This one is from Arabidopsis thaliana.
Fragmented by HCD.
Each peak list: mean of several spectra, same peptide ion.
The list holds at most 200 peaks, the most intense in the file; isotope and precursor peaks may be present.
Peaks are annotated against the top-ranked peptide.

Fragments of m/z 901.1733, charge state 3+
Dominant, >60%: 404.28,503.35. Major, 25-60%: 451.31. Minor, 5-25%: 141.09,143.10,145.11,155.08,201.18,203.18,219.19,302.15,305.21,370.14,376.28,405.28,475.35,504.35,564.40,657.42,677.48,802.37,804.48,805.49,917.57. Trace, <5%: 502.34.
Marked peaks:
mz,ion
404.28,b1+
503.35,b2+
451.31,y1+
564.40,y2+
804.48,b5+
657.42,b4+
504.35,b2+ isotope
302.15,internal-PGF
305.21,intact tag
376.28,a1+
405.28,b1+ isotope
475.35,a2+
805.49,b5+ isotope
677.48,y3+
917.57,b6+
155.08,internal-PG
Putative IDs: {"[iTRAQ8plex]-VVPGFLGGSADLASSNM[Oxidation]TLLK[iTRAQ8plex]": "90%"}
Modified residues: an iTRAQ 8-plex tag on the N-terminus, oxidation on M17 and an iTRAQ 8-plex tag on K21
Calculated monoisotopic mass: 2700.4982 Da
Matched intensity: 81%
Cleavages seen: 8 of 20